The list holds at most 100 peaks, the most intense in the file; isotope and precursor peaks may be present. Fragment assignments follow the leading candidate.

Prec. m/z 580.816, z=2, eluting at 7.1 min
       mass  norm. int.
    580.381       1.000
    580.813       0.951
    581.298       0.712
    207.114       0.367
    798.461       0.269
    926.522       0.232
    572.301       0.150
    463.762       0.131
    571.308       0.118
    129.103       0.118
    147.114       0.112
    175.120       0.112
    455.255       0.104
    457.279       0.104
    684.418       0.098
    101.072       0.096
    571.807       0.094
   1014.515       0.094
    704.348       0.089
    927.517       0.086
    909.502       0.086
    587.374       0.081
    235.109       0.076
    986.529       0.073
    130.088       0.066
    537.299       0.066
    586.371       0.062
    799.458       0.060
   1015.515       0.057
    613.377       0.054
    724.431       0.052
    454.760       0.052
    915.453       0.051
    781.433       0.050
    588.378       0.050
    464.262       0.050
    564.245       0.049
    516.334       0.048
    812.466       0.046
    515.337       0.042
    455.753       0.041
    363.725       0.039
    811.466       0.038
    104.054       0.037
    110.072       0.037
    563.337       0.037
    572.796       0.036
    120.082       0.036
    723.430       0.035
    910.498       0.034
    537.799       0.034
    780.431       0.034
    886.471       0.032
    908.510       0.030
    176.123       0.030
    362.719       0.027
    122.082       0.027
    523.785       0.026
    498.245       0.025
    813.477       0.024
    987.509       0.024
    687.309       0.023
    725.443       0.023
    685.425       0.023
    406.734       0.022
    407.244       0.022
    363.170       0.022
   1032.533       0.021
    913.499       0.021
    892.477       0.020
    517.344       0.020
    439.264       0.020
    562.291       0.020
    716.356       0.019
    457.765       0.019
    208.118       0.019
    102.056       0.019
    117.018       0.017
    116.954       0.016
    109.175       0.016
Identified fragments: 147.114 is y1 +K, 457.279 is y5, 613.377 is y6 +R, 684.418 is y7 +A, 798.461 is y8 +N, 926.522 is y9 +Q, 463.762 is y9++, 537.299 is y10++ +F, 235.109 is b2 +SF, 363.170 is b3 +Q, 704.348 is b6 +NAR, 915.453 is b9 +PGG, 1014.515 is b10 +V, 129.103 is y1-H2O, 130.088 is y1-NH3, 781.433 is y8-NH3, 909.502 is y9-NH3, 455.255 is y9-NH3++, 207.114 is a2, 572.301 is parent-NH3++, 580.813 is parent++, 101.072 is imm Q, 120.082 is imm F, 208.118 is a2 M+1, 455.753 is y9-NH3++ M+1, 464.262 is y9++ M+1, 537.799 is y10++ M+1, 685.425 is y7 M+1, 799.458 is y8 M+1, 910.498 is y9-NH3 M+1, 1015.515 is b10 M+1
Rank 1: SFQNARPGGVK
Assignment confidence: 0.99
Theoretical neutral mass: 1159.6098 Da
Bond coverage: 8 of 10
Source protein: Amidohydrolase family (DEACI_1470, A0A8S0XW52)
Position in protein: 132-142
Order taken from the database: P7-G9

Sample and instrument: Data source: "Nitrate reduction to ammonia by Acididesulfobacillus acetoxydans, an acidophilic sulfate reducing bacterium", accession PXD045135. Sample species: Acididesulfobacillus acetoxydans. Recorded for this sample: strain: DSM 29876; material: cells; medium: anoxic basal medium with glycerol and yeast extract; time: mid-exponential phase; treatment: nitrate as electron acceptor (20 mM nitrate). Enzyme used for proteolysis: trypsin. Measured on Orbitrap Exploris 480 (HCD).